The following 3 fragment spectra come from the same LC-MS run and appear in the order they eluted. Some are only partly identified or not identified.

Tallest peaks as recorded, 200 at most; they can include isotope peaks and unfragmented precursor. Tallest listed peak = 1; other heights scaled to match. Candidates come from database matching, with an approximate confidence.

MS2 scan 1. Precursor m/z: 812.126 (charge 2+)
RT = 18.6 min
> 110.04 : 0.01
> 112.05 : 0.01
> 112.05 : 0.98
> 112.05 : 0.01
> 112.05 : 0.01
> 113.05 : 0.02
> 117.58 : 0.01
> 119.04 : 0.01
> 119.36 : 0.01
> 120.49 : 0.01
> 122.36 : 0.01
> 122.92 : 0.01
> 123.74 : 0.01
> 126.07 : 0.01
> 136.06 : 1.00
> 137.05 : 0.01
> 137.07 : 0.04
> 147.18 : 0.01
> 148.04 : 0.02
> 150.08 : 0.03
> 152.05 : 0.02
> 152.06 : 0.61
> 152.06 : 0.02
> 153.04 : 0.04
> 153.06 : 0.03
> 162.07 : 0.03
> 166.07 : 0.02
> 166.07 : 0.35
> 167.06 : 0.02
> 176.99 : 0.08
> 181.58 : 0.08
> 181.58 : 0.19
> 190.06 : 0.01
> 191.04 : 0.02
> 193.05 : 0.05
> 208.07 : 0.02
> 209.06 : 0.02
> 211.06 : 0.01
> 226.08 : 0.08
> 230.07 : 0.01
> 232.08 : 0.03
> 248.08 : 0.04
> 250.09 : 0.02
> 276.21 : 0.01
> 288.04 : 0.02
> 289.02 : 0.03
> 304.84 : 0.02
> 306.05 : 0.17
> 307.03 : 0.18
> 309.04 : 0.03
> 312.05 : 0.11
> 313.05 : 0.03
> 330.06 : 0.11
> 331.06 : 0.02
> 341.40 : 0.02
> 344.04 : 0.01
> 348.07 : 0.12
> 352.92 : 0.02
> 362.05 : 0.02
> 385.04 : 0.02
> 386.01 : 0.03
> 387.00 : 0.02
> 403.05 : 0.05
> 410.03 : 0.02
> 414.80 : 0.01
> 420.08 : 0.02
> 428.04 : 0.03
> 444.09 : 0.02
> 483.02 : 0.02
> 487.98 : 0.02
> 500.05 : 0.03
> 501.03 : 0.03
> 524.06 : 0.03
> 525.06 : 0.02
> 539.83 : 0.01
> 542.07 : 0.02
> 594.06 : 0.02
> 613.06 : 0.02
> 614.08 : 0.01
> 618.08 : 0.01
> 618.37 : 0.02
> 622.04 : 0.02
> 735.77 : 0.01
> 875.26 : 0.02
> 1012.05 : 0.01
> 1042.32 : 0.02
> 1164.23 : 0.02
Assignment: no peptide assigned
Precursor neutral mass: 1622.237 Da

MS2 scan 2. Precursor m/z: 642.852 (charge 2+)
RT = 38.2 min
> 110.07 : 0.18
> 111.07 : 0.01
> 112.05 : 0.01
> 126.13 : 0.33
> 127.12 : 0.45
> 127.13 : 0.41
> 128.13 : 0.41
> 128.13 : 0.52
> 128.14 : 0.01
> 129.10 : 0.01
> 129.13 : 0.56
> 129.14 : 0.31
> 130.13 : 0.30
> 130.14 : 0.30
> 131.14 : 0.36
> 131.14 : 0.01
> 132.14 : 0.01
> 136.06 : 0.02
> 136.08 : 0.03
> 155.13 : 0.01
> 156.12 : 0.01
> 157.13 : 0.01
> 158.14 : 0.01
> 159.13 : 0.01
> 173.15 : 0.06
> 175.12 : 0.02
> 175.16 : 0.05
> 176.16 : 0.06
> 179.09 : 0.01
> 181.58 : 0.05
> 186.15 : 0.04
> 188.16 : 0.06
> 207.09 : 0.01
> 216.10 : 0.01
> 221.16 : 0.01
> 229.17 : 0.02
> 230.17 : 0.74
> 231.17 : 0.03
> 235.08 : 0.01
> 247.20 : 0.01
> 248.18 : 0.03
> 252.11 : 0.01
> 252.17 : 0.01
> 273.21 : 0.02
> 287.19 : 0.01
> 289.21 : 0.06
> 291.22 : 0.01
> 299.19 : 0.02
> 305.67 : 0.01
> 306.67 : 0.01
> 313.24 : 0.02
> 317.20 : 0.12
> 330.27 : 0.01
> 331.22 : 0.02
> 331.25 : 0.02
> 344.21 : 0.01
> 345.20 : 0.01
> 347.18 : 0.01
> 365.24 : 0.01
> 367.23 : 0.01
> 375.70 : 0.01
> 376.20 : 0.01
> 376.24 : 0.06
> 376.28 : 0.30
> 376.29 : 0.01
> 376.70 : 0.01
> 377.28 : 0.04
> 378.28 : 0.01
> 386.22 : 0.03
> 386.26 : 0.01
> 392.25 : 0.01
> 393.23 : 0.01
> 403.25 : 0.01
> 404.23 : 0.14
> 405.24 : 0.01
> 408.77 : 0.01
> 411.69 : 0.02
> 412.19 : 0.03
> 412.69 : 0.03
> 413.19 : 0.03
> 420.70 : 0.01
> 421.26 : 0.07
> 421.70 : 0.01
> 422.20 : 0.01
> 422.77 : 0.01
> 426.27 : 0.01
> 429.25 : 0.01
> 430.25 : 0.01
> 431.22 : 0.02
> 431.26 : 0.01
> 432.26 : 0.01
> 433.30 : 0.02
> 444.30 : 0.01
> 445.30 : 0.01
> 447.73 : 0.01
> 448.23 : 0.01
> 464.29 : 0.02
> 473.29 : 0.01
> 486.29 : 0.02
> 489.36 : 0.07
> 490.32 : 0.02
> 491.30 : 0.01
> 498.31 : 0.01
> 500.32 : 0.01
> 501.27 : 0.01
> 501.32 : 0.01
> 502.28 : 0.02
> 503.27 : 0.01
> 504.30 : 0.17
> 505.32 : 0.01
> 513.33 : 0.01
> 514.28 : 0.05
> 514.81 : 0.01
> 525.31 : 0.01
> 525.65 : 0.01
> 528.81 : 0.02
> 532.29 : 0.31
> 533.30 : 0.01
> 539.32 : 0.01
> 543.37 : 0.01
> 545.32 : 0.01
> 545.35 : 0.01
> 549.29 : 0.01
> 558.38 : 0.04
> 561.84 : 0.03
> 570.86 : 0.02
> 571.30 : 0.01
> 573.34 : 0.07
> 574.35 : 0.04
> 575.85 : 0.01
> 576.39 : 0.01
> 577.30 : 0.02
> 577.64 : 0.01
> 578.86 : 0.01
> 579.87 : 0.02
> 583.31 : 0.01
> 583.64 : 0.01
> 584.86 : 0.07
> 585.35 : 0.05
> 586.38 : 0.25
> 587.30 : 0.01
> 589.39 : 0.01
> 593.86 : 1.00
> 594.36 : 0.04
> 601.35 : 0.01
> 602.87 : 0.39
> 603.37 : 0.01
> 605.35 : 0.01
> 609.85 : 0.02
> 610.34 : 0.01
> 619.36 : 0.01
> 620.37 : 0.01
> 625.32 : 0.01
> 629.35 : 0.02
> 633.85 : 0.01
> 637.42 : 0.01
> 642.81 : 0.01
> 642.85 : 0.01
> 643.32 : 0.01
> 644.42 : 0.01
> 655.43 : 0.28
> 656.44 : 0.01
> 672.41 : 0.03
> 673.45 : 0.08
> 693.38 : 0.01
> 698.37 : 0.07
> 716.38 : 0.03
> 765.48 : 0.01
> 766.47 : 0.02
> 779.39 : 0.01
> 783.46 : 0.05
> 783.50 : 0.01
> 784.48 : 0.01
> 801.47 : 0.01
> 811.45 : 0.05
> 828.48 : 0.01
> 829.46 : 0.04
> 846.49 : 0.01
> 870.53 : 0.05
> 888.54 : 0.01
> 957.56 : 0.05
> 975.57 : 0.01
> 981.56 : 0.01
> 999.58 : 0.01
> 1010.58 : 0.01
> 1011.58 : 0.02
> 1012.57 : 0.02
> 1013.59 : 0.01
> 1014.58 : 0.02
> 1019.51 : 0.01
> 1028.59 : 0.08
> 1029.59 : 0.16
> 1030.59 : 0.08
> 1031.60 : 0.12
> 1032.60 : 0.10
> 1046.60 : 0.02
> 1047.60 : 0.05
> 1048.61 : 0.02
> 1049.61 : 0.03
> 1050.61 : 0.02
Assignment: [TMT6plex]-SSQPS[Phospho]IK[TMT6plex]
Assignment confidence: fairly confident, 90%
Calculated mass: 1283.6892 Da
Explained intensity: 66%
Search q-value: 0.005
Precursor neutral mass: 1283.689 Da
Peak labels: y1 at 376.28 | y2 at 489.36 | b1 at 317.20 | b2 at 404.23 | b3 at 532.29 | b4 at 629.35 | y3-H3PO4 at 558.38 | y4-H3PO4 at 655.43 | y5-H3PO4^2 at 392.25 | y6-H3PO4 at 870.53 | b2-H2O at 386.22 | b3-H2O at 514.28 | b5-H3PO4 at 698.37 | b6-H3PO4 at 811.45 | a1 at 289.21 | a2 at 376.24 | a3 at 504.30 | a4 at 601.35 | parent-H3PO4^2 at 593.86 | parent-H2O^2 at 633.85 | parent^2 at 642.85 | int. SQ at 216.10 | intact tag at 230.17 | tag reporter at 126.13 | tag reporter at 127.12 | tag reporter at 127.13 | tag reporter at 128.13 | tag reporter at 128.13 | tag reporter at 128.14 | tag reporter at 129.13 | tag reporter at 129.14 | tag reporter at 130.13 | tag reporter at 130.14 | tag reporter at 131.14 | tag reporter at 131.14 | tag reporter+i at 132.14 | intact tag+i at 231.17 | y1+i at 377.28 | y1+2i at 378.28 | b2+i at 405.24 | b3+i at 533.30 | parent-H3PO4^2+i at 594.36 | y4-H3PO4+i at 656.44

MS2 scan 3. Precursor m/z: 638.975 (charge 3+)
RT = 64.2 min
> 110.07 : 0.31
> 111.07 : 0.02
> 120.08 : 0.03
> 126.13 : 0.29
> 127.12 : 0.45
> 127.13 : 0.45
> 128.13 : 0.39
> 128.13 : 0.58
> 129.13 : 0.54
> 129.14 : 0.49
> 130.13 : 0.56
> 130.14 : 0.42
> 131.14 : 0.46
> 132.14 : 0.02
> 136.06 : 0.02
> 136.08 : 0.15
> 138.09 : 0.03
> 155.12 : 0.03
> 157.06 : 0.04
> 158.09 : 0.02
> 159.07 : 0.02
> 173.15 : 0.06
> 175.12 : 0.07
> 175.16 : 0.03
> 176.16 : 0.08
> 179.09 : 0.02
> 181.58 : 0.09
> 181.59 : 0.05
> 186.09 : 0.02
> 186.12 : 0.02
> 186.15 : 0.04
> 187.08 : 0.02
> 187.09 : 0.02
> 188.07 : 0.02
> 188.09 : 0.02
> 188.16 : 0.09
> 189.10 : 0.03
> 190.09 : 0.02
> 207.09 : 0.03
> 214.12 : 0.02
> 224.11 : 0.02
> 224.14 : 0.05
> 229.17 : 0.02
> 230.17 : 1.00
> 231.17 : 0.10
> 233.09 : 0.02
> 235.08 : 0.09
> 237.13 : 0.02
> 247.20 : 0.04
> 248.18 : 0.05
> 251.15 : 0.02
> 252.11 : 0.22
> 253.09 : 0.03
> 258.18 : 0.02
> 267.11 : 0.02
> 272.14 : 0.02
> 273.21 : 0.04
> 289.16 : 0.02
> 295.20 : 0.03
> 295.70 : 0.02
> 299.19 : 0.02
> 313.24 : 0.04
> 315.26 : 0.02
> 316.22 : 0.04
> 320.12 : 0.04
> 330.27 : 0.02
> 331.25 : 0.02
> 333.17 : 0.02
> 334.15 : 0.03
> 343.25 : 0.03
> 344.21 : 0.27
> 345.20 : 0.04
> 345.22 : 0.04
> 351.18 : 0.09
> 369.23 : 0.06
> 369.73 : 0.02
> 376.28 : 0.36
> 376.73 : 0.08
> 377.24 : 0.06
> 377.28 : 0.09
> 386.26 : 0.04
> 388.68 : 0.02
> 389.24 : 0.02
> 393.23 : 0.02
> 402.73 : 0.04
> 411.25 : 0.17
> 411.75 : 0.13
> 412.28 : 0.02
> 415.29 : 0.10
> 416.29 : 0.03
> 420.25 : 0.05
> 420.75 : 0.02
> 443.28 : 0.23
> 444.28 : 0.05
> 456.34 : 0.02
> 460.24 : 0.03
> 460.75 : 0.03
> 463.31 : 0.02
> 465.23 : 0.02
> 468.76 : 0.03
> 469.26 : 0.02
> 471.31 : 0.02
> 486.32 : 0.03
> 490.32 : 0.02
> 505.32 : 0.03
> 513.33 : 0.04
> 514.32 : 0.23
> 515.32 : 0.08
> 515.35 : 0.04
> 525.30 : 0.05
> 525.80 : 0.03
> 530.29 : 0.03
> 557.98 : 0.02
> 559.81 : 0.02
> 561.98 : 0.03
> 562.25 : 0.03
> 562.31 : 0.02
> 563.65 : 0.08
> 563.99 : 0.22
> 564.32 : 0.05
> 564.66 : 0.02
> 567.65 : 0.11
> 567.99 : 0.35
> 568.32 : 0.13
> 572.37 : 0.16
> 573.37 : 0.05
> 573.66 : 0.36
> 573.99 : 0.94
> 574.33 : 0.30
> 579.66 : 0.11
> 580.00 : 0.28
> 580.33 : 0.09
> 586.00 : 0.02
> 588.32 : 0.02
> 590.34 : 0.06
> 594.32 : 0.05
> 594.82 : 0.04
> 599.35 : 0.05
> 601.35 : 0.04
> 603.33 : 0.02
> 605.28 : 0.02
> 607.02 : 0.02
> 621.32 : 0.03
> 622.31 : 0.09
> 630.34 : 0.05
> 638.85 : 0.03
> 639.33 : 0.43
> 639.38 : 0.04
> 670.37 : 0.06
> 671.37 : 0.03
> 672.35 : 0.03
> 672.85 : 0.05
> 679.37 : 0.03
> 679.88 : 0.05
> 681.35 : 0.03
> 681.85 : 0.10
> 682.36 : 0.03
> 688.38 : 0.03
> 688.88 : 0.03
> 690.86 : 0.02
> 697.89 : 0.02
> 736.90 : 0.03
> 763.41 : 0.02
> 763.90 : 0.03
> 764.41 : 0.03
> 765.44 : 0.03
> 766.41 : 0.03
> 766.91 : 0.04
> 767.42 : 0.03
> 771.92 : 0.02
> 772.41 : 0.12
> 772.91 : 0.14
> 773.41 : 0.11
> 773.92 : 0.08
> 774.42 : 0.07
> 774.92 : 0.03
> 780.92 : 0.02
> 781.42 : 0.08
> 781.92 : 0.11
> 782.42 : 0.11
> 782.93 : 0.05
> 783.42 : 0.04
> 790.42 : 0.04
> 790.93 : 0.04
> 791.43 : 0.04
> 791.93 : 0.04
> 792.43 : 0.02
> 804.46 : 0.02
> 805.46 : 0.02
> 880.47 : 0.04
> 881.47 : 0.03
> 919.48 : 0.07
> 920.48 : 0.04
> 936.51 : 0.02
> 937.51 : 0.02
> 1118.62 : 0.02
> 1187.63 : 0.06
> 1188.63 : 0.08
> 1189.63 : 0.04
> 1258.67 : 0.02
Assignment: [TMT6plex]-NVASS[Phospho]IDS[Phospho]YGRK[TMT6plex]
Assignment confidence: leaning, 65%
Alternative assignments: anything else (doubtful, 35%)
Precursor neutral mass: 1913.903 Da
Peak labels: y1 at 376.28 | y3^2 at 295.20 | y4^2 at 376.73 | b1 at 344.21 | b2 at 443.28 | b3 at 514.32 | b4 at 601.35 | y2-NH3 at 515.35 | y2-NH3^2 at 258.18 | y3-NH3 at 572.37 | y5-H3PO4^2 at 411.25 | y6-H3PO4 at 936.51 | y6-H3PO4^2 at 468.76 | y7-H3PO4^2 at 525.30 | b5-H3PO4 at 670.37 | a1 at 316.22 | a2 at 415.29 | a3 at 486.32 | imm. Y at 136.08 | intact tag at 230.17 | tag reporter at 126.13 | tag reporter at 127.12 | tag reporter at 127.13 | tag reporter at 128.13 | tag reporter at 128.13 | tag reporter at 129.13 | tag reporter at 129.14 | tag reporter at 130.13 | tag reporter at 130.14 | tag reporter at 131.14 | tag reporter+i at 132.14 | intact tag+i at 231.17 | y3^2+i at 295.70 | b1+i at 345.22 | y4^2+i at 377.24 | y1+i at 377.28 | y5-H3PO4^2+i at 411.75 | a2+i at 416.29 | b2+i at 444.28 | y6-H3PO4^2+i at 469.26 | b3+i at 515.32 | y7-H3PO4^2+i at 525.80 | y3-NH3+i at 573.37 | b5-H3PO4+i at 671.37 | y6-H3PO4+i at 937.51

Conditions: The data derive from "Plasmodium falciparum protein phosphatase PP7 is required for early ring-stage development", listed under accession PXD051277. The sample under study is from Plasmodium falciparum 3D7. Conditions of this sample: strain: 3D7 DiCre PP7-HA:loxP; material: schizonts (saponin-lysed parasite pellet); medium: RPMI 1640 with Albumax II in human erythrocytes; extract: SMOAC phosphopeptide enrichment, basic reversed-phase fractionation; tmt channels: vehicle (DMSO) vs rapamycin-induced PP7 disruption, 5 each; fraction: fraction 4. Protease used: trypsin. The instrument was Orbitrap Eclipse, and the fragmentation method was HCD.